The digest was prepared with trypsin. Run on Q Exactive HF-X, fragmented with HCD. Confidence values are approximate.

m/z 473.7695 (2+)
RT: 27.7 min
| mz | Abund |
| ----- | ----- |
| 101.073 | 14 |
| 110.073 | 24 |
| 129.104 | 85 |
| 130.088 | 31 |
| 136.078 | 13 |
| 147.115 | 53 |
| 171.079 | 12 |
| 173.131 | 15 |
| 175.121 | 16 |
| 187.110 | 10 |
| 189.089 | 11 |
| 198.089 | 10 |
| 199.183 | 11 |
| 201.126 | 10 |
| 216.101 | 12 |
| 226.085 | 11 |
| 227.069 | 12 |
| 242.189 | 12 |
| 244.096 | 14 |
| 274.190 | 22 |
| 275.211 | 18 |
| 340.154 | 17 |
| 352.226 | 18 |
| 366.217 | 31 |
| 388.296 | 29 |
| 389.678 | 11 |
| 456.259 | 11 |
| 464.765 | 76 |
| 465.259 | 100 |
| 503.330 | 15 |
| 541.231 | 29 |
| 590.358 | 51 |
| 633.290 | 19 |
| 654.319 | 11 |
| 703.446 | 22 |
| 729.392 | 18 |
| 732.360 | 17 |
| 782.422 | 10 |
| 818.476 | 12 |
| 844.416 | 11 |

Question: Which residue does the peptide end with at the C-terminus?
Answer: K, lysine.

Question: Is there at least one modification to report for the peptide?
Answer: Negative.

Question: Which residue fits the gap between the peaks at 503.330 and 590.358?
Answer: Gap: 87.028 | Match: serine (S) | Residue mass: 87.032

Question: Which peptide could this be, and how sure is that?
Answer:
  QDLSDLKK (0.99)

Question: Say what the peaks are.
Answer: y1+ 147.115; y2+ 275.211; y3+ 388.296; y4+ 503.330; y5+ 590.358; y6+ 703.446; y6++ 352.226; y7+ 818.476; b2+ 244.096; y1-H2O+ 129.104; y1-NH3+ 130.088; b2-H2O+ 226.085; b2-NH3+ 227.069; b3-NH3+ 340.154; b5-H2O+ 541.231; b6-H2O+ 654.319; b7-H2O+ 782.422; a1+ 101.073; a2+ 216.101; precursor-H2O++ 464.765; precursor-NH3++ 465.259; int LS-CO 173.131; int LS 201.126; int LK 242.189

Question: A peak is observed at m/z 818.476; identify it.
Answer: The m/z 818.476 peak is y7+, meaning the last 7 residues (DLSDLKK), charge 1+.